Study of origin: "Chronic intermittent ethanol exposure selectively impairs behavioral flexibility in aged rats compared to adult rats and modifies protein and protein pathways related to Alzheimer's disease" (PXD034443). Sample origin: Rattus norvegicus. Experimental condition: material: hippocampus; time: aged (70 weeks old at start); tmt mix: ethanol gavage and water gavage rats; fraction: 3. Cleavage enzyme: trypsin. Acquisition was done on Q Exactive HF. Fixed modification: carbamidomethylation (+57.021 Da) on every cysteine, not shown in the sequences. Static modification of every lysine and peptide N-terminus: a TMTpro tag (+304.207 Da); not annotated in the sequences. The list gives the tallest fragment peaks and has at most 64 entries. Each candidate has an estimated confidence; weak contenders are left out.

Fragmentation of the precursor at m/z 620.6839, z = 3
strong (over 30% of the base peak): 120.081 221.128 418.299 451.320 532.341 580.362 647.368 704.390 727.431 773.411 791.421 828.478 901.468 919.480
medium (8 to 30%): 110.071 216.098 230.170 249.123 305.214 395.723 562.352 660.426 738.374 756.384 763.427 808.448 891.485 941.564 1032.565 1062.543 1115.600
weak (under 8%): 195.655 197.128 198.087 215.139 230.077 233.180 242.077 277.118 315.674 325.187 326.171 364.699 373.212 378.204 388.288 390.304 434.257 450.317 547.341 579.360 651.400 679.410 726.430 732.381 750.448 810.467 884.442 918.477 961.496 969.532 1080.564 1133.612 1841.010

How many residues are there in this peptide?
11 residues long.

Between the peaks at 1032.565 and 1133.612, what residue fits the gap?
The gap amounts to 101.047; the matching residue is threonine (T) at residue mass 101.048.

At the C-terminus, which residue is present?
That is lysine (K).

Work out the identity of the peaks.
y_1 +K (451.320), y_2 +E (580.362), y_3 +F (727.431), y_4 +T (828.478), y_5 +I (941.564), b_1 +L (418.299), b_2 +N (532.341), b_3 +D (647.368), b_4 +G (704.390), b_5 +S (791.421), b_6 +Q (919.480), b_7 +I (1032.565), b_8 +T (1133.612), y_2-H2O (562.352), y_4-H2O (810.467), b_5-H2O (773.411), b_6-H2O (901.468), b_8-H2O (1115.600), a_1 (390.304), a_5 (763.427), a_6 (891.485), internal IT-H2O (197.128), internal SQ-H2O (198.087), internal IT (215.139), internal SQ (216.098), internal TF-CO (221.128), internal ND (230.077), internal TF (249.123), internal FE (277.118), imm(F) (120.081), whole tag (305.214)

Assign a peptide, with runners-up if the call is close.
LNDGSQITFEK
Posterior probability: 99%

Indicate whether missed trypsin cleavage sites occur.
No site was missed.